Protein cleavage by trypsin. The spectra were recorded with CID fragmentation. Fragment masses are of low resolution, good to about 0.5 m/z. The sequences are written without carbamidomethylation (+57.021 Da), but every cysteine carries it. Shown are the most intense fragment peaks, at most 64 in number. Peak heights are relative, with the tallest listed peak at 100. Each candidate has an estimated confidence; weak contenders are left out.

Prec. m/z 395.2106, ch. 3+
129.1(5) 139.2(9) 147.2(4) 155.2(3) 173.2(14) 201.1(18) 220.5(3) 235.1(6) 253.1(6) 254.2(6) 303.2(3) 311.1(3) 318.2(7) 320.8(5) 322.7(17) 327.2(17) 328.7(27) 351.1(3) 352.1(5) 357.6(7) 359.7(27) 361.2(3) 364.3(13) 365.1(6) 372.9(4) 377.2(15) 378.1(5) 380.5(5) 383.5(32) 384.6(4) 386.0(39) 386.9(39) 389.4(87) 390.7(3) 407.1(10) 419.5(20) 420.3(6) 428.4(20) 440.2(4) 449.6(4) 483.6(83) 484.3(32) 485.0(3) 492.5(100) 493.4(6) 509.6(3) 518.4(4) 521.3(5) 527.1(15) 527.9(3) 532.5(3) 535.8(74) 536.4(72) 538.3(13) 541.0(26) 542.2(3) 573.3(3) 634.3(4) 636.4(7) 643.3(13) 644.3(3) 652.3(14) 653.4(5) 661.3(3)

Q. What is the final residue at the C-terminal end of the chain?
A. R = arginine.

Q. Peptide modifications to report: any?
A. No, nothing to report.

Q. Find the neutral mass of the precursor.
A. Applying (m/z − 1.00728) × 3 yields 1182.610 Da.

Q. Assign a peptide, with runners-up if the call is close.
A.
  LSQQSTVHQR (confidence 99%)

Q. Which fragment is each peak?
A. a_2 at 173.2; b_2 at 201.1; y_2 at 303.2; y_5^2 at 320.8; y_8^3 at 328.7; y_6^2 at 364.3; prec-18^3 at 389.4; y_7^2 at 428.4; y_8^2 at 492.5; y_9^2 at 535.8

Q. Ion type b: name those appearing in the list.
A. b2.